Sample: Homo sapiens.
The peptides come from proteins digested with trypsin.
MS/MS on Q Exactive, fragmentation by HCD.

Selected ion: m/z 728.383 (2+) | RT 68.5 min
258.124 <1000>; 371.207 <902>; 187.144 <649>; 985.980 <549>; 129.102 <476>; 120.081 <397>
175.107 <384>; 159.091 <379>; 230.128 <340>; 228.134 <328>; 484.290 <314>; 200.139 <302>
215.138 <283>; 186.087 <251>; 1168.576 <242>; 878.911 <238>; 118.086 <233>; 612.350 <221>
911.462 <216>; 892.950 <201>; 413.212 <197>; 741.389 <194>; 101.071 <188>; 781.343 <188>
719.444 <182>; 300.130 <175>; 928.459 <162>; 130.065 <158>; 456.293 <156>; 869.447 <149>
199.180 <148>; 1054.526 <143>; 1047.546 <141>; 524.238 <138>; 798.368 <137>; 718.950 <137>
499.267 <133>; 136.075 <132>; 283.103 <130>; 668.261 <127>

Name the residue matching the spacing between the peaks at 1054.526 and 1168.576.
The separation is 114.050, consistent with asparagine (N) at residue mass 114.043.

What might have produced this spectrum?
WALLQEQGQNLGV (confident, 99%)

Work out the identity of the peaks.
Imm-Q 101.071; y1 118.086; Imm-W 159.091; y2 175.107; internal-QG 186.087; internal-NL-CO 200.139; internal-NL 228.134; a2 230.128; b2 258.124; internal-GQN 300.130; b3 371.207; internal-GQNL 413.212; a4 456.293; b4 484.290; b5 612.350; b6 741.389; b7 869.447; b9 1054.526; b10 1168.576

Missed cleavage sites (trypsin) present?
There are none.

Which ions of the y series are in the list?
y1 and y2.